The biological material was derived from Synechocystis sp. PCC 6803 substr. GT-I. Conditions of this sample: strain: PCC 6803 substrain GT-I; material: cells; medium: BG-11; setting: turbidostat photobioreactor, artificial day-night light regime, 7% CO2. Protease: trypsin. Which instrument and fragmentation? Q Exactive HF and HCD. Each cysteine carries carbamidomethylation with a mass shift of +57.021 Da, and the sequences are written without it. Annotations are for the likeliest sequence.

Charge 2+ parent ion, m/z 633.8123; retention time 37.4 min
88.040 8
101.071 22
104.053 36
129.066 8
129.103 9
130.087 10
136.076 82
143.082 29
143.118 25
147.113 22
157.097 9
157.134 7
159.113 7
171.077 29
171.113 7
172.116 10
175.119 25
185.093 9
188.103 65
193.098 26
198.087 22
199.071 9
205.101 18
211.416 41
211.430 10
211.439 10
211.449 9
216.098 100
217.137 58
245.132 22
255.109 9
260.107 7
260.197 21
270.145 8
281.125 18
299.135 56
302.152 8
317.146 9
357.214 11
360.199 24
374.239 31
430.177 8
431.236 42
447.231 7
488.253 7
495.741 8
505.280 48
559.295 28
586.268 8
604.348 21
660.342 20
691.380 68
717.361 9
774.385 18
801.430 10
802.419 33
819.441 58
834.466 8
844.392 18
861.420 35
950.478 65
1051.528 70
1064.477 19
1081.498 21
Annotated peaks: 101.071 (imm Q), 104.053 (imm M), 129.103 (y1-H2O), 130.087 (y1-NH3), 147.113 (y1), 188.103 (a2), 198.087 (b2-H2O), 199.071 (b2-NH3), 216.098 (b2), 260.107 (internal MQ), 260.197 (y2), 299.135 (b3-H2O), 317.146 (b3), 357.214 (y3-NH3), 374.239 (y3), 430.177 (b4-H2O), 488.253 (y4-NH3), 505.280 (y4), 604.348 (y5), 691.380 (y6), 801.430 (y7-H2O), 802.419 (y7-NH3), 819.441 (y7), 950.478 (y8), 1051.528 (y9)
What it could be:
* NTTMQSVMNLK (secure)
Modified residues: none; Chemical formula: C51H91N15O18S2; Calculated monoisotopic mass: 1265.6108 Da; Precursor error: -0.6 ppm; Matched intensity: 52%; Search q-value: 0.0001; Species: Synechocystis sp.; Measured neutral mass: 1265.610 Da
Probable second peptide in the scan: MLGQSSLVGYSNTQAANR (3+, m/z 632.98): 175.119 (y1), 245.132 (b2), 302.152 (b3), 360.199 (y3), 431.236 (y4), 559.295 (y5), 660.342 (y6), 717.361 (b7), 774.385 (y7), 861.420 (y8), 1081.498 (y10)